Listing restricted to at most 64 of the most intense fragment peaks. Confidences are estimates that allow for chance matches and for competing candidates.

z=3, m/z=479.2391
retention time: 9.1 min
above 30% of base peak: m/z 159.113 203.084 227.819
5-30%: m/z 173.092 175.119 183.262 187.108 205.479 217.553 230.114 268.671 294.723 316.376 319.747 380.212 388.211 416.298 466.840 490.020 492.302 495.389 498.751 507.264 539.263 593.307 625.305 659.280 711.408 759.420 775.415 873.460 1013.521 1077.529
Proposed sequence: SVTAGM(ox)NPMDLKR - 95%
Mass error: -0.3 ppm
Bonds covered: 6 of 12
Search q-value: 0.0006
Observed mass: 1434.695 Da
Fragment annotation: a2 159.113, b2 187.108, y9²⁺ 539.263, y6 759.420, y7 873.460, internal TAG 230.114, y9-CH4SO 1013.521, y11²⁺ 625.305, y6²⁺ 380.212, b7-H2O 659.280, y1 175.119, y11-CH4SO²⁺ 593.307, y9 1077.529, y3 416.298, y9-CH4SO²⁺ 507.264, internal TA 173.092

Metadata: The proteins had been digested by trypsin. Spectra from Orbitrap Exploris 240.